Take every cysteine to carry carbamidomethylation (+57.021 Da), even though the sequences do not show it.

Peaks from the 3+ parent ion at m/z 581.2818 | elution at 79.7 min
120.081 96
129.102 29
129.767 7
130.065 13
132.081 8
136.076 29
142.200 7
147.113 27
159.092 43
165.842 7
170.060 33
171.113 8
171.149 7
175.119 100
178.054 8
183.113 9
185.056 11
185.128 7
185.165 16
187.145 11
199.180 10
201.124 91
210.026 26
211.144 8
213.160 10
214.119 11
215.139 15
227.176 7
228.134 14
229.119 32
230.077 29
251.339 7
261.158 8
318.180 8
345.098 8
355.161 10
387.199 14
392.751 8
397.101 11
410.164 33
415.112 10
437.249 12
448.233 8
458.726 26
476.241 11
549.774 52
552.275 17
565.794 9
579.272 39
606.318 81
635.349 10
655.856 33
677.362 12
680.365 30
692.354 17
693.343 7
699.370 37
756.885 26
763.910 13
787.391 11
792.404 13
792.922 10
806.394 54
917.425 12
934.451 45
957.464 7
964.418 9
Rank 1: DNDSVIFFNFRPDR
Certainty: confident
Modified residues: none; Formula: C78H112N22O24; Calculated mass: 1740.8220 Da; Backbone bonds with an ion: 8 of 13; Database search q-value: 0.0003; Precursor neutral mass: 1740.824 Da
Assignments:
- y1, 175.119
- y3, 387.199
- y7^2, 476.241
- y8^2, 549.774
- y9^2, 606.318
- y10^2, 655.856
- y11^2, 699.370
- y12^2, 756.885
- b2, 230.077
- b3, 345.098
- y6-NH3, 787.391
- y7-NH3, 934.451
- b4-NH3, 415.112
- imm(F), 120.081
Probably co-isolated: DLQNLMSWR, charge 2, m/z 581.79; its peaks: b2 229.119, y3 448.233, y4 579.272, y5 692.354, y6 806.394

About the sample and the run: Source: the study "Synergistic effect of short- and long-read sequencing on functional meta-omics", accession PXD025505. Experimental condition: organism: human gut metagenome; material: feces; clinical group: healthy; extract: protein fraction from sequential DNA/RNA/protein extraction, in-gel tryptic digest. Protease used: trypsin. Acquisition was done on Q Exactive HF.